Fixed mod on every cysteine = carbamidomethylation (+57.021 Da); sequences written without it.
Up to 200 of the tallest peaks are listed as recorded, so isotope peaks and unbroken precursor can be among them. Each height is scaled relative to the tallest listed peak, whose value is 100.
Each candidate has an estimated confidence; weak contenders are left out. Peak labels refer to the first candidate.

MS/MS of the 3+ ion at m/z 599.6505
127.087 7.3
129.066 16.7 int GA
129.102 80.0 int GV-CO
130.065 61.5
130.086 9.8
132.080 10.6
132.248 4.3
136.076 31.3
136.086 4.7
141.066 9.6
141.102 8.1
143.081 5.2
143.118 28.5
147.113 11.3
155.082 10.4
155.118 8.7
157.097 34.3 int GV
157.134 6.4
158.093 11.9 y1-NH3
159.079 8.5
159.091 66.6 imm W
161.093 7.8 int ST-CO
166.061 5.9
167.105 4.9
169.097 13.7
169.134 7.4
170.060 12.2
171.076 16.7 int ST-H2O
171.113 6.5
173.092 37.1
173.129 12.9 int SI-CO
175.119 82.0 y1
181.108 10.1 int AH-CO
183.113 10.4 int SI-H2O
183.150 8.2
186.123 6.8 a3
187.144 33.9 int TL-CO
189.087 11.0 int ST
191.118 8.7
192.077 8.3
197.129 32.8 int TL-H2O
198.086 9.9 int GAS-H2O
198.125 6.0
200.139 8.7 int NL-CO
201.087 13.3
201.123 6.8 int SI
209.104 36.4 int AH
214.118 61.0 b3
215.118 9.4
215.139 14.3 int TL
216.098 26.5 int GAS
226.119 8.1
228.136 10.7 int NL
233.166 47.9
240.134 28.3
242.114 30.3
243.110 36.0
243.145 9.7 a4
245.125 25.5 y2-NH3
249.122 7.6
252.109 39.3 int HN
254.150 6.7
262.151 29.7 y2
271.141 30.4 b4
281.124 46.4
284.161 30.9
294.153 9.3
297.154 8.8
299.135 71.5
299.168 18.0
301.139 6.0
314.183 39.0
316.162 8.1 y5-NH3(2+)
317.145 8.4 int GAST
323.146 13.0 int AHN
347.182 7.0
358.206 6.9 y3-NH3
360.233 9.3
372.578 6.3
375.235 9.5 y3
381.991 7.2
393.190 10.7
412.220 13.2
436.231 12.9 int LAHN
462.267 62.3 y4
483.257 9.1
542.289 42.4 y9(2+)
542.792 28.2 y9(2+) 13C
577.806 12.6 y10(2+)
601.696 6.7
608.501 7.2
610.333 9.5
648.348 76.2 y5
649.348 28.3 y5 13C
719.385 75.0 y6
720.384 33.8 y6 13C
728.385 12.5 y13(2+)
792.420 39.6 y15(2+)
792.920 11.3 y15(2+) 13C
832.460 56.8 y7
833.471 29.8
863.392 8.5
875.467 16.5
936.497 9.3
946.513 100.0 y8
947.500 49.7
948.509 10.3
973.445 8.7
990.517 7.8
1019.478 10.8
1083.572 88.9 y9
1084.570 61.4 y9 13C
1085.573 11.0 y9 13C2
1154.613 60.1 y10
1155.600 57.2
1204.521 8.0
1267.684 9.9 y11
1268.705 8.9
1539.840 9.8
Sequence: GGVGASTLAHNLAWSISR, near certain
PTMs: none | Chemical formula: C78H125N25O24 | Calculated monoisotopic mass: 1795.9329 Da | Share of listed intensity explained: 60% | Bond coverage: 14 of 17 | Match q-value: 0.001 | Order not fixed by the main ion series: G1-V3, S6-T7

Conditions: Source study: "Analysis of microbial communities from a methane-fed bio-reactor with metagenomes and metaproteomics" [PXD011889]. The sample: organism: bioreactor microbial community (Methylocystis, Pseudoxanthomonas, Meiothermus); treatment: methane with selenate as electron acceptor. Enzyme: trypsin. Fragmentation by HCD; spectra measured on Q Exactive Plus.